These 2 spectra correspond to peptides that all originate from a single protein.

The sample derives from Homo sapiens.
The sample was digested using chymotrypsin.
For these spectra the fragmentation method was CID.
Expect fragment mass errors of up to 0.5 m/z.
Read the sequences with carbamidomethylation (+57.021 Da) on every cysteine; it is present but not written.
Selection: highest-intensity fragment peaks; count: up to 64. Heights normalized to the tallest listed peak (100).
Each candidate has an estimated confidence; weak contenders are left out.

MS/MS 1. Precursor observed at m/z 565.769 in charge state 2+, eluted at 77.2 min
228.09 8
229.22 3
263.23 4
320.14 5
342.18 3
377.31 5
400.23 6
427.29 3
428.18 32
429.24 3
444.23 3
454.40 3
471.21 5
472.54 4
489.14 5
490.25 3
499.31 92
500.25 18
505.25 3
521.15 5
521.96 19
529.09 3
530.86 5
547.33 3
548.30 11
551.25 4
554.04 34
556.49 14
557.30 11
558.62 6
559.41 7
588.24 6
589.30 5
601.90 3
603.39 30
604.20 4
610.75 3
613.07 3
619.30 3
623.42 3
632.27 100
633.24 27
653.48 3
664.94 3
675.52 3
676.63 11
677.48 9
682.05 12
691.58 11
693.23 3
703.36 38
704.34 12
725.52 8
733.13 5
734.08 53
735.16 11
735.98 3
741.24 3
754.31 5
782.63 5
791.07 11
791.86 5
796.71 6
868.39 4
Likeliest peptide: CGPLAPGTGGPF - 0.99
Fragment annotation:
263.23  y2
320.14  y3
377.31  y4
632.27  y7
703.36  y8
428.18  b4
499.31  b5
754.31  b8
868.39  b10
400.23  a4
471.21  a5
429.24  b4 isotope
500.25  b5 isotope
633.24  y7 isotope
704.34  y8 isotope

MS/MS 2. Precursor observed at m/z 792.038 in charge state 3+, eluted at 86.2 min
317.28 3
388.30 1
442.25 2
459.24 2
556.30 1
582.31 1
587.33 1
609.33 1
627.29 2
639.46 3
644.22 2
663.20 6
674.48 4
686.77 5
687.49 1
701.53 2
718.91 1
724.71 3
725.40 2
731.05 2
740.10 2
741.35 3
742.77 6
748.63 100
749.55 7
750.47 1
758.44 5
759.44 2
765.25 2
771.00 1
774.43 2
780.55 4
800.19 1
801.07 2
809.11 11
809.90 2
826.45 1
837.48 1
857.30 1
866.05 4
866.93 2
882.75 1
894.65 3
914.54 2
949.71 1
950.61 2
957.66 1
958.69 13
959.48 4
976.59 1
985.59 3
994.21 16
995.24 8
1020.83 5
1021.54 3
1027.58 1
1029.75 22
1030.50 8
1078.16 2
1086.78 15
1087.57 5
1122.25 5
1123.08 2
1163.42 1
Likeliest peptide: CGNFNGDPADDLALRGGGQAANAL - 0.90
Fragment annotation:
317.28  y3
758.44  y9
765.25  b7
674.48  b13++
731.05  b14++
809.11  b15++
866.05  b17++
894.65  b18++
958.69  b19++
994.21  b20++
1029.75  b21++
1086.78  b22++
1122.25  b23++
741.35  y9-NH3
1030.50  b10-H2O
759.44  y9 isotope

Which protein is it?
IgGFc-binding protein (FCGBP, Q9Y6R7).